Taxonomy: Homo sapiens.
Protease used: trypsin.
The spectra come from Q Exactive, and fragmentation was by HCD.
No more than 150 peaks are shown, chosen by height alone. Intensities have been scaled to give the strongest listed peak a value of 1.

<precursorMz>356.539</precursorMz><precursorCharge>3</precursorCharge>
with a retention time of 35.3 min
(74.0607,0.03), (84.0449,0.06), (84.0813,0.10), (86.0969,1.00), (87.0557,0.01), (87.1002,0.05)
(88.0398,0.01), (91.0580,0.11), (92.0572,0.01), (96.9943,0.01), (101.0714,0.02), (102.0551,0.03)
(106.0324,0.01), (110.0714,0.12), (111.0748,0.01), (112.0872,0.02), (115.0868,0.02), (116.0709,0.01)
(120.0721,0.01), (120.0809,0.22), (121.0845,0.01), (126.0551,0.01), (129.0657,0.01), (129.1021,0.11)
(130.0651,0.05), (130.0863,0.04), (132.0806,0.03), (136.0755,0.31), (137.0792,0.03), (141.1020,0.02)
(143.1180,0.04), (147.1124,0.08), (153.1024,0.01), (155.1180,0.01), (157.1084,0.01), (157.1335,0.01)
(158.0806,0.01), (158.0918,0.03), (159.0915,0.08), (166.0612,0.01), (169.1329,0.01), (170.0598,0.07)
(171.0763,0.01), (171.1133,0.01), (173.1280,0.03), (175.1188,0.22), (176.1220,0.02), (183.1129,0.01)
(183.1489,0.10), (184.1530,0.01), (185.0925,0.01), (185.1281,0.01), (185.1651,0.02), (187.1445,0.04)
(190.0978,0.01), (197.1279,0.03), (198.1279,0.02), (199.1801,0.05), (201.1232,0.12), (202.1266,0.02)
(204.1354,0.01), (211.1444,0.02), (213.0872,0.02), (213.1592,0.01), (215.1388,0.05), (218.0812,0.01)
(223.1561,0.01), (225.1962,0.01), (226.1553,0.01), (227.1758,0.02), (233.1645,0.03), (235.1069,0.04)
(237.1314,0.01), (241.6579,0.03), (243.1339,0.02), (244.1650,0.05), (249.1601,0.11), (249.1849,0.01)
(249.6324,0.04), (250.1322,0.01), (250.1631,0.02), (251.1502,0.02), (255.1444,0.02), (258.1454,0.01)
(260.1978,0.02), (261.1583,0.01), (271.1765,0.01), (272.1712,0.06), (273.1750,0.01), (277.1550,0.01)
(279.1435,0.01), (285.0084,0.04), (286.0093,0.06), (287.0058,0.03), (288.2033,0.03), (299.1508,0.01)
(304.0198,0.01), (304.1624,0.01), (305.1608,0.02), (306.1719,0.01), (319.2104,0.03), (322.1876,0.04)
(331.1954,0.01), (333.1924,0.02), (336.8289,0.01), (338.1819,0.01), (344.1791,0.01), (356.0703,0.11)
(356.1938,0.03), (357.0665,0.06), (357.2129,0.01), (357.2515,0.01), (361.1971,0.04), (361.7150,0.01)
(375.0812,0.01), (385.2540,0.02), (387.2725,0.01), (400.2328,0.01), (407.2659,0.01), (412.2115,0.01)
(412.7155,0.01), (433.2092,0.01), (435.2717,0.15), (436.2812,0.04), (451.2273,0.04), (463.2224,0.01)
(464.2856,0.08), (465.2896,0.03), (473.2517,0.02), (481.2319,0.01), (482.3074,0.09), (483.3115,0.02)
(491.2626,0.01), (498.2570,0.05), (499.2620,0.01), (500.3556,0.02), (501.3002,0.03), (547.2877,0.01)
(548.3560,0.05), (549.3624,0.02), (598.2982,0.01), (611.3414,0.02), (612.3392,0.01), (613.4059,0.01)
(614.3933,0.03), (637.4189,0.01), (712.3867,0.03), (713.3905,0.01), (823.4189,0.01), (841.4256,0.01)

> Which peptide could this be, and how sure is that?
LLETIHWR, probability 99%

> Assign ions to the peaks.
74.0607 T immonium
84.0449 E-H2O immonium
86.0969 L/I immonium
87.1002 L/I immonium M+1
102.0551 E immonium
110.0714 H immonium
111.0748 H immonium M+1
112.0872 R-NH3 immonium
157.1084 y1-H2O
158.0918 y1-NH3
159.0915 W immonium
175.1188 y1
176.1220 y1 M+1
199.1801 a2
227.1758 b2
249.6324 y3²⁺
250.1322 y3²⁺ M+1
306.1719 y4²⁺
344.1791 internal LET
361.1971 y2
412.2115 y6-H2O²⁺
412.7155 y6-H2O²⁺ M+1
481.2319 y3-NH3
498.2570 y3
499.2620 y3 M+1
611.3414 y4
612.3392 y4 M+1
712.3867 y5
713.3905 y5 M+1
823.4189 y6-H2O
841.4256 y6